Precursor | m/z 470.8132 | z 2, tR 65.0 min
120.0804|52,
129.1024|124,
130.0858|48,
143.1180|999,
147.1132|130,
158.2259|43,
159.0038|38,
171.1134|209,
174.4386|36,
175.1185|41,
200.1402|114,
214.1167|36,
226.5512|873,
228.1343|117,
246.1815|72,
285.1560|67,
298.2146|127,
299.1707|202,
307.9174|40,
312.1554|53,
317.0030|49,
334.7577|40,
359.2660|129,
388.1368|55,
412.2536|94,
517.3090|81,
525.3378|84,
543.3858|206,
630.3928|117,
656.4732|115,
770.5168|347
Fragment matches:
147.1132	y1 +K
246.1815	y2 +V
359.2660	y3 +L
543.3858	y5 +AL
656.4732	y6 +L
770.5168	y7 +N
171.1134	b2 +AV
285.1560	b3 +N
129.1024	y1-H2O
130.0858	y1-NH3
143.1180	a2
200.1402	internal NL-CO
228.1343	internal NL
298.2146	internal LAL
299.1707	internal NLA
412.2536	internal NLAL
Candidate peptides:
* AVNLALLVK (very strong, 99%)
Theoretical neutral mass: 939.6117 Da; Precursor mass error: +0.2 ppm; Intensity explained: 65%; Bonds covered: 6 of 8; Measured neutral mass: 939.612 Da; Order not shown by the fragments: A1-V2, A5-L6

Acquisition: The origin of the sample is Fomitopsis pinicola. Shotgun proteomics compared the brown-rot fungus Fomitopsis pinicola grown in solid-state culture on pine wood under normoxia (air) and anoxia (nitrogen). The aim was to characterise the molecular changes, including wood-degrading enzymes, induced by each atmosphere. Proteolysis was carried out with trypsin. MS instrument: Orbitrap Exploris 480.